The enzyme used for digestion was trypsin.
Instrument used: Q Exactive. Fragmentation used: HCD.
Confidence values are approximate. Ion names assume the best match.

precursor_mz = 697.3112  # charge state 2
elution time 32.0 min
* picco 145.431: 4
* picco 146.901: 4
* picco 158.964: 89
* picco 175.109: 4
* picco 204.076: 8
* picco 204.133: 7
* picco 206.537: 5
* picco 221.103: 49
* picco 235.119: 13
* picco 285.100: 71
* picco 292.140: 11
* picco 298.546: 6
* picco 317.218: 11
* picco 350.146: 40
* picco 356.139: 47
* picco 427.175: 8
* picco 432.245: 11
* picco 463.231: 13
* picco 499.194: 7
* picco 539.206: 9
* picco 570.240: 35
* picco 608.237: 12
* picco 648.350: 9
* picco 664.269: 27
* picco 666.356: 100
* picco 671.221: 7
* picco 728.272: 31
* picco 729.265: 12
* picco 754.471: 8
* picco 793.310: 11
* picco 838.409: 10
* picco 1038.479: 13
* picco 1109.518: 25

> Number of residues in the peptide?
13 residues in total.

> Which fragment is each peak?
y2 204.133
b2-CH4SO 221.103
internal-PH 235.119
b2 285.100
b3-CH4SO 292.140
y3 317.218
internal-DPH 350.146
b3 356.139
b4 427.175
y4 432.245
internal-PHDI 463.231
b10(2+) 539.206
y6-H2O 648.350
b7-CH4SO 664.269
y6 666.356
b7 728.272
y8 838.409
y10 1038.479
y11 1109.518

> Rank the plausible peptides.
M(ox)HAAEGDPHDIGK
How sure: 98%